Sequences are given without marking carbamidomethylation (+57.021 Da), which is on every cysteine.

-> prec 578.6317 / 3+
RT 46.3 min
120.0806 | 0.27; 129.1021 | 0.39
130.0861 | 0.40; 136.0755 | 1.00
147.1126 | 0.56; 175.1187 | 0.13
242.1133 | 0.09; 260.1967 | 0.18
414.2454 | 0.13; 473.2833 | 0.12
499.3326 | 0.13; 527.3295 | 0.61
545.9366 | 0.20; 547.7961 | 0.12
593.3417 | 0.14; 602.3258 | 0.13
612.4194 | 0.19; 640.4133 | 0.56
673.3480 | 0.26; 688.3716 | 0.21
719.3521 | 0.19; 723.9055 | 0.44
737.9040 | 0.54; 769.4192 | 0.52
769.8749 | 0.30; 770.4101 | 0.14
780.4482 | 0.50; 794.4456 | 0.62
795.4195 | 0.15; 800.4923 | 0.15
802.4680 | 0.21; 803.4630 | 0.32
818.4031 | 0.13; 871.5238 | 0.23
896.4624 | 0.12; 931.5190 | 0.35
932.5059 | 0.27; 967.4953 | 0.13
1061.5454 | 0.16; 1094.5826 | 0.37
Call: ARLELADYEAENLAR [very likely, 90%]
Formula: C74H120N22O26
Calculated monoisotopic mass: 1732.8744 Da
Bond coverage: 4 of 14
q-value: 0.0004
Measured neutral mass: 1732.873 Da
Peak labels:
- 175.12: y1 +R
- 473.28: y4 +NLA
- 602.33: y5 +E
- 769.42: b7
- 136.08: immonium Y
Probable co-eluting peptide: RISGLIYEETRGVLK (3+), giving y1 147.11, y2 260.20, b4 414.25, b5 527.33, b6 640.41, y8 931.52, y9 1094.58

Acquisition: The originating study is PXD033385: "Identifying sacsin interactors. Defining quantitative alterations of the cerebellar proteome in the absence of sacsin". The study covers Homo sapiens and Mus musculus. The sample: strain: C57BL/6; material: cerebellum; genotype: wild type; extract: whole tissue lysate (8 M urea); method: Orbitrap Exploris 480. The enzyme used for digestion was trypsin. For these spectra the fragmentation method was HCD.